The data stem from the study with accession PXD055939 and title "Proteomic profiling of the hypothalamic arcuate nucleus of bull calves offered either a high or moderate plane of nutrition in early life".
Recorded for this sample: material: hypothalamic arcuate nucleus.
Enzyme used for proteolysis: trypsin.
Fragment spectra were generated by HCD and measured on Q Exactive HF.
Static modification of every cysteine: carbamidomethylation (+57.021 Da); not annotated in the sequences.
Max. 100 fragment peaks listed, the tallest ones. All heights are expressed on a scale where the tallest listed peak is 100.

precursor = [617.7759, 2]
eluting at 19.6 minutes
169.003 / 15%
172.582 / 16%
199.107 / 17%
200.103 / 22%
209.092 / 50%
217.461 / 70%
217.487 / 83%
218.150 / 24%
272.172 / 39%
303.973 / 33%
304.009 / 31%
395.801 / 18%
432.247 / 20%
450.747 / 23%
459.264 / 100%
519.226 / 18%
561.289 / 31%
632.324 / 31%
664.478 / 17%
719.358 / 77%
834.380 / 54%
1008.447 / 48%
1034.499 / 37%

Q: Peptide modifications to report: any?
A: No, none to report.

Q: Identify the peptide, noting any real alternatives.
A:
  EPSSDSAEDVAK - 99%

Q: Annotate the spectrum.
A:
- a2, 199.107
- b2-H2O, 209.092
- y2, 218.150
- y4, 432.247
- y5, 561.289
- y6, 632.324
- y7, 719.358
- y8, 834.380
- y10, 1008.447

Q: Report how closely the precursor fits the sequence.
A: Error in ppm: +0.9 (calculated m/z 617.7753).

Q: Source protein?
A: protein-histidine N-methyltransferase (SETD3, F6R2J7), residues 590 to 601.

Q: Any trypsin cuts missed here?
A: Count: 0.

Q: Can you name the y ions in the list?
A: y2, y4, y5, y6, y7, y8 and y10.